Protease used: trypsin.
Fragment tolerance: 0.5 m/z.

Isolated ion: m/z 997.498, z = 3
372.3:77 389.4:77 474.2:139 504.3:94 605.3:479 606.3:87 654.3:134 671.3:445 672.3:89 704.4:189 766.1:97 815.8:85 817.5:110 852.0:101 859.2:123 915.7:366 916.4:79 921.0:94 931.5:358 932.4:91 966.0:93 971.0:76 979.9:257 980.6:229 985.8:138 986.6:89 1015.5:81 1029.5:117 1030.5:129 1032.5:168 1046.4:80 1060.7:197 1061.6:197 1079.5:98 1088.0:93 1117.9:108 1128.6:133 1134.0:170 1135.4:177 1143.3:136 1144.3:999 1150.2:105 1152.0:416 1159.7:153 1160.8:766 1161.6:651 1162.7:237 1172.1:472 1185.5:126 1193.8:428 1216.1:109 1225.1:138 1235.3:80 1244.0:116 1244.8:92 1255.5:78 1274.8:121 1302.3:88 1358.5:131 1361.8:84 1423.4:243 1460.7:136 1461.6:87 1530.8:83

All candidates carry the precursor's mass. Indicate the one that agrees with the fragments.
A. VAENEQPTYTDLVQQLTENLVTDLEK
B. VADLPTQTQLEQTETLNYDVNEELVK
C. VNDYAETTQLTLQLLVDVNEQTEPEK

Candidate A. Per candidate, the matched b and y ions number 21 for A, 1 for B and 2 for C.

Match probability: 0.99
Interpreted peaks:
| m/z | ion |
|---|---|
| 372.3 | y3-NH3 |
| 389.4 | y3 |
| 504.3 | y4 |
| 605.3 | y5 |
| 606.3 | y5 13C |
| 654.3 | b6-NH3 |
| 671.3 | b6 |
| 672.3 | b6 13C |
| 704.4 | y6 |
| 766.1 | y13++ |
| 815.8 | y14++ |
| 817.5 | y7 |
| 859.2 | b15++ |
| 915.7 | b16++ |
| 931.5 | y8 |
| 932.4 | y8 13C |
| 966.0 | b17++ |
| 971.0 | y17-H2O++ |
| 979.9 | y17++ |
| 1015.5 | b9-NH3 |
| 1030.5 | b18++ |
| 1032.5 | b9 |
| 1060.7 | y9 |
| 1061.6 | y18++ |
| 1144.3 | b20++ |
| 1160.8 | y20++ |
| 1161.6 | y10 |
| 1162.7 | y10 13C |
| 1193.8 | b21++ |
| 1225.1 | y21++ |
| 1235.3 | b22-H2O++ |
| 1244.0 | b22++ |
| 1274.8 | y11 |
| 1358.5 | b24++ |
| 1361.8 | b12 |
| 1460.7 | b13 |
| 1461.6 | b13 13C |
| 1530.8 | y13 |